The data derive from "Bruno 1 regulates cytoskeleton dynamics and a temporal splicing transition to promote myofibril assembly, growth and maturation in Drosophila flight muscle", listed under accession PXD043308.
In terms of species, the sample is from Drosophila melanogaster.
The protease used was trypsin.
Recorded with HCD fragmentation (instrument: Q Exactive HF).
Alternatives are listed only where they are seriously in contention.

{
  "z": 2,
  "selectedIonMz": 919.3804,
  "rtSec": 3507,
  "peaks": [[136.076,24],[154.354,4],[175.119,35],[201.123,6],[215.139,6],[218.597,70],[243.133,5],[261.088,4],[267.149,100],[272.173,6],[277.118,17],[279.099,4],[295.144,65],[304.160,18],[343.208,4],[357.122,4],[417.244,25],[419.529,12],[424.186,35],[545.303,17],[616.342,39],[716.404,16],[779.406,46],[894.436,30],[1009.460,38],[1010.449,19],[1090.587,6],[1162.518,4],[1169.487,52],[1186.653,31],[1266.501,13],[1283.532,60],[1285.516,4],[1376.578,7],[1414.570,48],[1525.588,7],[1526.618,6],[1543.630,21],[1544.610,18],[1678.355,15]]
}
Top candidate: FFEMNC(cam)DDYAQIER [secure, 99%]
Modifications: carbamidomethylation on C6 | Elemental formula: C79H112N20O27S2 | Error: +0.8 ppm | Share of listed intensity explained: 75% | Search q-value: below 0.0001 | Organism: Drosophila melanogaster | Order not shown by the fragments: none
Assigned peaks: y1 175.12, y2 304.16, y3 417.24, y4 545.30, y5 616.34, y6 779.41, y7 894.44, y8 1009.46, y9 1169.49, y10 1283.53, y11 1414.57, y12 1543.63, b2 295.14, b3 424.19, y10-17 1266.50, y12-18 1525.59, a2 267.15, internal IE-28 215.14, internal IE 243.13, internal EM 261.09, internal FE 277.12, internal DY 279.10, immonium Y 136.08